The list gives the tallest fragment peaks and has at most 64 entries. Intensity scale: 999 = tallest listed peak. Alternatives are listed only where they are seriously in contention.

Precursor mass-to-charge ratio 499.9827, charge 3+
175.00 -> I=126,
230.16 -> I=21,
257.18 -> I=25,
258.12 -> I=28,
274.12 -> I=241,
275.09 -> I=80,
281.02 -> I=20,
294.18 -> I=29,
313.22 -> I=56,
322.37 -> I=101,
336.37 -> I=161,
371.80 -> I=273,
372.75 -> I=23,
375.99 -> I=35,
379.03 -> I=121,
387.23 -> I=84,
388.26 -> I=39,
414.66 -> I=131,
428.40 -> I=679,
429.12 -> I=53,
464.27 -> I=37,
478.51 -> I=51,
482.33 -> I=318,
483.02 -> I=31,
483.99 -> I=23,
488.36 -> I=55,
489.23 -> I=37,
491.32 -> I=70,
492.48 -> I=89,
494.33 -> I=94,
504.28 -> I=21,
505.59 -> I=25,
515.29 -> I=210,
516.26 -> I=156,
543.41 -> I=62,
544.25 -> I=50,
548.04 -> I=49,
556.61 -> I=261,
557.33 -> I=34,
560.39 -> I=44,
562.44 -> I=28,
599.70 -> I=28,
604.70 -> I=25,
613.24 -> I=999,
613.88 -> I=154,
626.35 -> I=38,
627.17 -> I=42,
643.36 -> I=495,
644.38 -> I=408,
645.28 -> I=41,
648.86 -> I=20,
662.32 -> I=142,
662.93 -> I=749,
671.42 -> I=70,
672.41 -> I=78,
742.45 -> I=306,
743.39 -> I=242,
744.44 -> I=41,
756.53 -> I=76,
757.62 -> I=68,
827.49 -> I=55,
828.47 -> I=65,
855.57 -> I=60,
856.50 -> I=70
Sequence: (+229.16)-ISLQAIQQLVR - 99%
Mods: a TMT 6/10/11-plex tag on the N-terminus
Chemical formula: C64[13C]4H121N18[15N]O18
Calculated monoisotopic mass: 1496.9242 Da
Matched intensity: 58%
Bonds covered: 8 of 10
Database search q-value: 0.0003
From protein: Nuclear pore complex protein Nup155 (NUP155, O75694)
Protein positions: 776-786
Organism: Homo sapiens
Labelled peaks: y1+ +R 175.00, y2+ +V 274.12, y3+ +L 387.23, y4+ +Q 515.29, y5+ +Q 643.36, y5++ 322.37, y6+ +I 756.53, y6++ 379.03, y7+ +A 827.49, y7++ 414.66, b3+ +(+229.16)-ISL 543.41, b4+ +Q 671.42, b4++ 336.37, b5+ +A 742.45, b5++ 371.80, b6+ +I 855.57, b6++ 428.40, b7++ +Q 492.48, b8++ +Q 556.61, b9++ +L 613.24, b10++ +V 662.32, precursor-H2O+++ 494.33

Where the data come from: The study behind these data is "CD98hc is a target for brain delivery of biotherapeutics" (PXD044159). The sample analysed here came from Homo sapiens. Proteins were cut into peptides with trypsin. Fragmentation: CID; instrument: Orbitrap Fusion. Fragment masses are of low resolution, good to about 0.5 m/z.